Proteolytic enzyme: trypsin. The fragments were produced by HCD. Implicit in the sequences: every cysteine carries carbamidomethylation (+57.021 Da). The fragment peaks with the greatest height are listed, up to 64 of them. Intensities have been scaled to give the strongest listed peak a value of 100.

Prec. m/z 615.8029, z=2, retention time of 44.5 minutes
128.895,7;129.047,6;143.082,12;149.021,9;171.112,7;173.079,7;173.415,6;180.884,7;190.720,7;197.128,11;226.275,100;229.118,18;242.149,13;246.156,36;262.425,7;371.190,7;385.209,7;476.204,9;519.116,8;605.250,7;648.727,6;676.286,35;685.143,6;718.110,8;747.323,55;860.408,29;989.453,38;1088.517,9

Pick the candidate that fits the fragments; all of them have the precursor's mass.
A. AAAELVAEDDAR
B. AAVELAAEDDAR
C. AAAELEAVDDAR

Select B (AAVELAAEDDAR). Matched b and y ions per candidate: 6 for A, 11 for B and 4 for C.

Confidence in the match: 99%
Assignments:
143.082 b2+
171.112 int. AV
229.118 int. VE
242.149 b3+
246.156 y2+
371.190 b4+
385.209 int. ELAA
476.204 y4+
605.250 y5+
676.286 y6+
747.323 y7+
860.408 y8+
989.453 y9+
1088.517 y10+